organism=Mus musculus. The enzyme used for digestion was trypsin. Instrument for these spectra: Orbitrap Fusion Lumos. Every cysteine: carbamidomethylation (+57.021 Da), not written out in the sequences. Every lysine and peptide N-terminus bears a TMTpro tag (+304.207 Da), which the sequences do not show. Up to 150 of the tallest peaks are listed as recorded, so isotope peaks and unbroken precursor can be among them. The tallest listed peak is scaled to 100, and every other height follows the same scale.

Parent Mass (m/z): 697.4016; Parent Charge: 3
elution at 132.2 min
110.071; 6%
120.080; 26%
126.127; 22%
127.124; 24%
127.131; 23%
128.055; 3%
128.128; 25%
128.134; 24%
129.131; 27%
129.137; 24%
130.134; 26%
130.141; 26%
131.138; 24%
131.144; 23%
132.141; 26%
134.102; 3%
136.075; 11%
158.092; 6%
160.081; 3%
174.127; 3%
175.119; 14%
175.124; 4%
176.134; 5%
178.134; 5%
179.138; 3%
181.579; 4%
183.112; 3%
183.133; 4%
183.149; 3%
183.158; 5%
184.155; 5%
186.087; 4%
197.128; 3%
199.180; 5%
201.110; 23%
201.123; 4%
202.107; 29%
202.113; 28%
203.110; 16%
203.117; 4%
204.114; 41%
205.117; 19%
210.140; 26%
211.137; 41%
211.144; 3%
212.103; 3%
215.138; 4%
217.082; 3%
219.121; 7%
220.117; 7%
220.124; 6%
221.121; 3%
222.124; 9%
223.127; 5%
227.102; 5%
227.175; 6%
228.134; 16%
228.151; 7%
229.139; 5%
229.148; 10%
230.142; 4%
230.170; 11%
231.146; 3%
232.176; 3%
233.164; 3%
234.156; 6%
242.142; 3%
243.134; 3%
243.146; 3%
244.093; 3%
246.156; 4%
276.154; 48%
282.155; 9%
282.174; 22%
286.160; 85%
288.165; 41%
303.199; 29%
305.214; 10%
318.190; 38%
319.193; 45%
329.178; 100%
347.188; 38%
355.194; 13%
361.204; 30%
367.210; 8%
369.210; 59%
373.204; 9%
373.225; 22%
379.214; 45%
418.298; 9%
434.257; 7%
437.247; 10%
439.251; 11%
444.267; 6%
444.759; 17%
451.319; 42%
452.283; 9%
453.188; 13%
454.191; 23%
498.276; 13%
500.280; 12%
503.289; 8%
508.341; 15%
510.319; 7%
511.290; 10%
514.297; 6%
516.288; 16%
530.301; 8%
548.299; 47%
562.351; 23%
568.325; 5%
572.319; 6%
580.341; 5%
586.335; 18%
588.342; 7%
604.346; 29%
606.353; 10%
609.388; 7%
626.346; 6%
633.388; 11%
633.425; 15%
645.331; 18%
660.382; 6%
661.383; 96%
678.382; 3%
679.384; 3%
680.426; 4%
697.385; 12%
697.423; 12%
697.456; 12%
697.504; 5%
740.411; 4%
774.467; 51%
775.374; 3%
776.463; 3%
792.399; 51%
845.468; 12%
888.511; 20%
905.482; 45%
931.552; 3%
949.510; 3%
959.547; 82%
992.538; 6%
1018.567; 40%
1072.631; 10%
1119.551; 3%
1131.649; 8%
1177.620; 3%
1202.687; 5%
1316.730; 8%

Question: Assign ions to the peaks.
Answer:
175.119 y1 +R
516.288 y4 +NIN
645.331 y5 +E
792.399 y6 +F
905.482 y7 +L
1018.567 y8 +L
1131.649 y9 +L
1202.687 y10 +A
1316.730 y11 +N
434.257 b1 +E
548.299 b2 +N
661.383 b3 +I
774.467 b4 +L
888.511 b5 +N
959.547 b6 +A
1072.631 b7 +L
158.092 y1-NH3
498.276 y4-H2O
775.374 y6-NH3
633.388 a3
931.552 a6
503.289 internal LLFE
120.080 imm(F)
305.214 whole tag
126.127 reporter
127.124 reporter
127.131 reporter
128.128 reporter
128.134 reporter
129.131 reporter
129.137 reporter
130.134 reporter
130.141 reporter
131.138 reporter
131.144 reporter
132.141 reporter

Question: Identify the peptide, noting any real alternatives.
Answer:
1. ENILNALLLFENINR (99%)

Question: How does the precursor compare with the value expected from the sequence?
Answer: We calculate m/z 697.4025, so the error is -1.3 ppm.

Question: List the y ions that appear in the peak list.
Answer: y1, y4, y5, y6, y7, y8, y9, y10 and y11.

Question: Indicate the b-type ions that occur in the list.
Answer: b1, b2, b3, b4, b5, b6 and b7.